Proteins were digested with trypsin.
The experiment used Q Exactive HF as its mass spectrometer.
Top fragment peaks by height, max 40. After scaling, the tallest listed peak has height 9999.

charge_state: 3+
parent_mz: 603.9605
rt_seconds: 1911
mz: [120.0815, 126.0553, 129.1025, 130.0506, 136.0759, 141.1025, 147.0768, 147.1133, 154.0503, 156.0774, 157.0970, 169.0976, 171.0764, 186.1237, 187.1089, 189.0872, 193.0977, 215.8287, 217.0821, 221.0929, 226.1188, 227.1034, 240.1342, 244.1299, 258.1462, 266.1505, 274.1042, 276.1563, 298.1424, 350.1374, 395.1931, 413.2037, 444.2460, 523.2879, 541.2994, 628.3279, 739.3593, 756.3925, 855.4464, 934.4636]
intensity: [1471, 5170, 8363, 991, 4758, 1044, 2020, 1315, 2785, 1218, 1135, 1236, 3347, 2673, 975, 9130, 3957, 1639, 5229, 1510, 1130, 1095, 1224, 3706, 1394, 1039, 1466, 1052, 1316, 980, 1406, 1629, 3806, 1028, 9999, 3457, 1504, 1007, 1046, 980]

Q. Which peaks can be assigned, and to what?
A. y1 = 147.1133, y2 = 276.1563, y4 = 444.2460, y5 = 541.2994, y6 = 628.3279, y7 = 756.3925, b2 = 217.0821, b3 = 274.1042, y1-H2O = 129.1025, y2-H2O = 258.1462, y5-H2O = 523.2879, y7-NH3 = 739.3593, a2 = 189.0872, int(PA-CO) = 141.1025, int(PA) = 169.0976, int(GK) = 186.1237, int(GY-CO) = 193.0977, int(GY) = 221.0929, int(PPA) = 266.1505, int(PAE) = 298.1424, int(EGY) = 350.1374, int(PPAE) = 395.1931, imm. F = 120.0815, imm. Y = 136.0759

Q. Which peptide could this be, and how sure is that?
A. SEGYEGKGFVQSPPAEK
ID confidence: 0.99